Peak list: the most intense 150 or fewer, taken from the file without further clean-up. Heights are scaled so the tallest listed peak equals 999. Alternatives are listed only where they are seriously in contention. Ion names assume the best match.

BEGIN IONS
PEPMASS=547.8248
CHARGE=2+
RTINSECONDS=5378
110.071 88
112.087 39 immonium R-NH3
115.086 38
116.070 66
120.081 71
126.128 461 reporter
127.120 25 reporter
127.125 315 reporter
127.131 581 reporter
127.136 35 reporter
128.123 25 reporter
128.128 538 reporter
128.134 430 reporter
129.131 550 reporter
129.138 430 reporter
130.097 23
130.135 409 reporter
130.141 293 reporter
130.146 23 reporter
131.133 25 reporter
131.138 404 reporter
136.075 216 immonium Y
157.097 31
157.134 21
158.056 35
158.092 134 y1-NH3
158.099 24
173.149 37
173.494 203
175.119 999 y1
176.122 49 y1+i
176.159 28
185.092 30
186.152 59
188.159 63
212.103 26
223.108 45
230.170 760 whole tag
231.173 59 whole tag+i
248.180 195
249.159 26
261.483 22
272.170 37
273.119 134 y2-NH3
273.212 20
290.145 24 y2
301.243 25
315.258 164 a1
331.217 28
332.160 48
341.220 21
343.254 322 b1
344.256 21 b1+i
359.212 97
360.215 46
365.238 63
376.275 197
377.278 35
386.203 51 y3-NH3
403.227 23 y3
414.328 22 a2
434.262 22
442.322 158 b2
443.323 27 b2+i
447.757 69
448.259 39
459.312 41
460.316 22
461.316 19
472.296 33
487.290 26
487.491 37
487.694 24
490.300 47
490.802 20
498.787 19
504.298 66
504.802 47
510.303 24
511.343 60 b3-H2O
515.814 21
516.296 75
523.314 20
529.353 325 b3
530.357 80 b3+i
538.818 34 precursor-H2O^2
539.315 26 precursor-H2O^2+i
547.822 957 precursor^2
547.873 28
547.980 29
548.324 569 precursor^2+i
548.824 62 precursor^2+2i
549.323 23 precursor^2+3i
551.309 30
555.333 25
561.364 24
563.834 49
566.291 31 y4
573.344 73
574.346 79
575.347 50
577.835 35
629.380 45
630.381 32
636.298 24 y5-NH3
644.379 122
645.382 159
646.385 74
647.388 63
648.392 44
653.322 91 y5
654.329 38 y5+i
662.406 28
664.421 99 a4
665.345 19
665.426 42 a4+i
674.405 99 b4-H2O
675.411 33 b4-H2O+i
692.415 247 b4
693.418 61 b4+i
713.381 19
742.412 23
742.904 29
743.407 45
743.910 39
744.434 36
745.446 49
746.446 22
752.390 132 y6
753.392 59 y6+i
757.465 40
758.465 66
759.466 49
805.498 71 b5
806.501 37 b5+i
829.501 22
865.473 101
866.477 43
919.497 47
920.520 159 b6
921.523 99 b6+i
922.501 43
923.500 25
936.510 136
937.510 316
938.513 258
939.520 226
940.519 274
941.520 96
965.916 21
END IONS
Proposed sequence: (tmt)-LVSYLDR (almost certain, 99%)
Modified residues: a TMT 6/10/11-plex tag on the N-terminus | Chemical formula: C47[13C]4H84N11[15N]O14 | Monoisotopic mass: 1093.6334 Da | Intensity explained: 67% | Bonds covered: 6 of 6 | Residues the ladder does not order: none

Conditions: Material from Sus scrofa domesticus was analysed. Sample details: strain: Large White; material: myocardial tissue. The proteins had been digested by trypsin. Fragment spectra were generated by HCD and measured on Orbitrap Fusion.